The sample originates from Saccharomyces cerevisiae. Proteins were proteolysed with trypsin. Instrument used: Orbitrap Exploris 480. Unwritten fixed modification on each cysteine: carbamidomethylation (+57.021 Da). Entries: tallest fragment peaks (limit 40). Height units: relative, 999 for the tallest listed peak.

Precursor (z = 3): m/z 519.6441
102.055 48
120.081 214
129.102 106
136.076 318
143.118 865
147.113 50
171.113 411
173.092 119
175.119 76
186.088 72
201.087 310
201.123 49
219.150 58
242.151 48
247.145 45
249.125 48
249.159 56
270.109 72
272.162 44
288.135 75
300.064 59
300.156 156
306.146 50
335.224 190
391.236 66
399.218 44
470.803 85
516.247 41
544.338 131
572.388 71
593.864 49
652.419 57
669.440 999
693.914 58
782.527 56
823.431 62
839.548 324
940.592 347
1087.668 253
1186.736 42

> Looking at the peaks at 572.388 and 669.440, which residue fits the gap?
A difference of 97.052 is observed; it matches proline (P), residue mass 97.053.

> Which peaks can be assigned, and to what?
y1	175.119
y5	572.388
y6	669.440
y6++	335.224
y7	782.527
y8	839.548
y9	940.592
y9++	470.803
y10	1087.668
y10++	544.338
y11	1186.736
y11++	593.864
y13++	693.914
b2	171.113
b3	242.151
y6-NH3	652.419
a2	143.118
int AE-CO	173.092
int AE	201.087
int VF-CO	219.150
int VF	247.145
int FT	249.125
int TGI	272.162
int FTG-H2O	288.135
int VAE	300.156
int FTG	306.146
imm(E)	102.055
imm(F)	120.081

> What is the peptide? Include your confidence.
- AVAEVFTGIPGKLVR | near certain, 99%